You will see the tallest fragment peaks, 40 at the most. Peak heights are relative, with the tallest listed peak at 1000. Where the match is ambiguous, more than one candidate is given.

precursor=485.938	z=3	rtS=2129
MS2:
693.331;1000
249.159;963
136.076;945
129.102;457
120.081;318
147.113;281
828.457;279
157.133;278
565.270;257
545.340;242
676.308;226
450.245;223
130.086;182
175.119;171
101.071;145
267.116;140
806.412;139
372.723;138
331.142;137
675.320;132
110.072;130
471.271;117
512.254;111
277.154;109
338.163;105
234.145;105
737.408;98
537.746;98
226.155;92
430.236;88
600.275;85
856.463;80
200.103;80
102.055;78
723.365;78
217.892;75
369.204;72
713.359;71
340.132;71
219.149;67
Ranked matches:
1. AIMAQLPQEQKAK	fairly high
Modifications: none; Formula: C63H110N18O19S; Calculated mass: 1454.7915 Da; Intensity explained: 21%; Cleavages seen: 3 of 12; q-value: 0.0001; Protein match: Catenin alpha-1 (Ctnna1, P26231); Protein's organism: Mus musculus
Explained peaks: 147.113 -> y1; 828.457 -> y7; 471.271 -> y8++; 129.102 -> y1-H2O; 130.086 -> y1-NH3; 157.133 -> a2; 101.071 -> imm(Q); 102.055 -> imm(E)

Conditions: organism=Mus musculus. Sample details: strain: NRAS-mutated mouse melanoma cells; material: cultured melanoma cells; medium: HAM F-12 with 10% fetal bovine serum; extract: anti-ARAF immunoprecipitation, on-bead tryptic digest. Enzyme used for proteolysis: trypsin. The instrument was Q Exactive HF-X, and the fragmentation method was HCD.